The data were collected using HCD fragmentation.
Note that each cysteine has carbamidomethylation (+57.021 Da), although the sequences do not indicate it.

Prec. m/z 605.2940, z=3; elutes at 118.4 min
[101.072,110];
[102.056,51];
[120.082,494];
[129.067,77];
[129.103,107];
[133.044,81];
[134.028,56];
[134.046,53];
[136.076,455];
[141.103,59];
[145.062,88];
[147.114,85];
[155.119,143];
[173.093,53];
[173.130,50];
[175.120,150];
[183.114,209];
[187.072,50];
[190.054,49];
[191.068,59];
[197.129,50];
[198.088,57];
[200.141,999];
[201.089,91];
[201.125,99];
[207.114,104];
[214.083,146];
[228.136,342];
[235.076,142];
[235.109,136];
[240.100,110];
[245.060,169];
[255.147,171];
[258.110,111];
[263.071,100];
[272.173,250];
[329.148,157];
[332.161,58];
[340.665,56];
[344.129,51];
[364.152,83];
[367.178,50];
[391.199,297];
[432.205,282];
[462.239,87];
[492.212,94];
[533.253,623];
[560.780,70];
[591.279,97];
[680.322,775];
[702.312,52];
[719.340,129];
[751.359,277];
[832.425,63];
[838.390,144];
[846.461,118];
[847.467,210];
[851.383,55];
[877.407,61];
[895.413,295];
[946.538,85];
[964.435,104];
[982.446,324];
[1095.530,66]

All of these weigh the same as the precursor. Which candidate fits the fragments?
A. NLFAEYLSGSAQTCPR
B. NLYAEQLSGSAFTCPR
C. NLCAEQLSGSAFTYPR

Answer: B, NLYAEQLSGSAFTCPR. b and y ions matched in the spectrum: 5 for A, 17 for B and 3 for C.

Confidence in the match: very strong
Labelled peaks: a2 200.141 | y5 680.322 | y4 533.253 | F immonium 120.082 | Y immonium 136.076 | b2 228.136 | y9 982.446 | b3 391.199 | y8 895.413 | y3 432.205 | y6 751.359 | y2 272.173 | LS-18 internal 183.114 | y2-17 255.147 | AEQ internal 329.148 | y1 175.120 | y7 838.390 | YA internal 235.109 | b6 719.340 | EQ internal 258.110 | EQ-18 internal 240.100 | Q immonium 101.072 | y9-18 964.435 | YA-28 internal 207.114 | LS internal 201.125 | b5 591.279 | YAEQ internal 492.212 | AE internal 201.089 | SG internal 145.062 | b4 462.239 | YAE internal 364.152 | C(cam) immonium 133.044 | y10 1095.530 | b7 832.425 | y8-18 877.407 | y5^2+ 340.665 | AE-28 internal 173.093 | b6-17 702.312 | E immonium 102.056 | LS-28 internal 173.130 | y6-18^2+ 367.178